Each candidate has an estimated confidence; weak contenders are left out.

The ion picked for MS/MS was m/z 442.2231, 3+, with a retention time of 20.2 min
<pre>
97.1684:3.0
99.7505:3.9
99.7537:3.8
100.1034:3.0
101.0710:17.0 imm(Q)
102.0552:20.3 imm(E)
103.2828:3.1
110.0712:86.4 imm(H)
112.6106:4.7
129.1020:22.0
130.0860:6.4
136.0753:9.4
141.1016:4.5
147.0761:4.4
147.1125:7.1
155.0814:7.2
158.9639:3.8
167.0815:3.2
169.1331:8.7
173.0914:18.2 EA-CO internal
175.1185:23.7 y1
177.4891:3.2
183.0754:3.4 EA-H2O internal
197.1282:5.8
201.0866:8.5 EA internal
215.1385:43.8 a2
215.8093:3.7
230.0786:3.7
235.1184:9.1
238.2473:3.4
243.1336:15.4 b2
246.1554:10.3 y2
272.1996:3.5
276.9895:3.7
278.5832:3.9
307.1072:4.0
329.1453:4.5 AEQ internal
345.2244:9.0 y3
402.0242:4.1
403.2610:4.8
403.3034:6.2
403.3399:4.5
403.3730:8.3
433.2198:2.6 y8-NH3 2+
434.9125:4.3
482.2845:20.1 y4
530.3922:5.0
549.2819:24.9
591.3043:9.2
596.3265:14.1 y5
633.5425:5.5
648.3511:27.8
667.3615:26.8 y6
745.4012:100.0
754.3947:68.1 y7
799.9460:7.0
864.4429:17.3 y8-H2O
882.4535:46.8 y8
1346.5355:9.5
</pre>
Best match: LEAEQSANHVAR
Conf.: 99%
Also possible: -
Chemical formula: C54H89N19O20 | Theoretical neutral mass: 1323.6531 Da | Share of listed intensity explained: 56% | Source protein: Dynactin subunit 1 (A0A3Q0KPL2) | Measured neutral mass: 1323.647 Da | Order not shown by the fragments: L1-E2, A3-E4

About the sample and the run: The sample is from Schistosoma mansoni. Sample details: material: esophageal fragment of adult worm; time: adult, 45 days after mouse infection. Enzyme: trypsin. The peptides were measured on Q Exactive HF.